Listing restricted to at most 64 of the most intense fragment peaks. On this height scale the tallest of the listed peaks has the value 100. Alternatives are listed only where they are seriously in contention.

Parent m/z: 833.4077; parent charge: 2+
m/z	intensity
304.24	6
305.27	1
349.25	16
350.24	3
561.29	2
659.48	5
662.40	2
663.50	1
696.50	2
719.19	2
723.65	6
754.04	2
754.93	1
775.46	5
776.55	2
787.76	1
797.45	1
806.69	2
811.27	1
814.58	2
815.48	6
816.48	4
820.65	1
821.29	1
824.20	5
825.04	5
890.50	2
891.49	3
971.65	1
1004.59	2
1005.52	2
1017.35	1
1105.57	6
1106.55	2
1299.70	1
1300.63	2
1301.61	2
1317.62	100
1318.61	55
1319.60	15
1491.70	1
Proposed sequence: [Carbamidomethyl]-YKPDTNDLSTEAVR (85%)
Mods: carbamidomethylation on the N-terminus
Monoisotopic mass: 1664.8006 Da
Bond coverage: 4 of 13
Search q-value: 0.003
Order not fixed by the main ion series: P3-D4, T5-D7, L8-R14
Peak labels: 349.25 = b2 | 350.24 = b2 isotope | 561.29 = b4 | 659.48 = y12^2 | 723.65 = y13^2 | 775.46 = y7 | 891.49 = b7 | 1105.57 = y10 | 1106.55 = y10 isotope | 1299.70 = y12-H2O | 1300.63 = y12-NH3 | 1301.61 = y12-NH3 isotope | 1317.62 = y12 | 1318.61 = y12 isotope

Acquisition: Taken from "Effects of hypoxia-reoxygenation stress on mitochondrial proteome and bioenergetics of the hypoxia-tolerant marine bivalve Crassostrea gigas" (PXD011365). The sample derives from Magallana gigas. Sample conditions: material: gill mitochondria; extract: phosphoprotein-enriched mitochondrial proteins. The digesting enzyme was trypsin. MS2 fragmentation method: CID. Expect fragment mass errors of up to 0.5 m/z.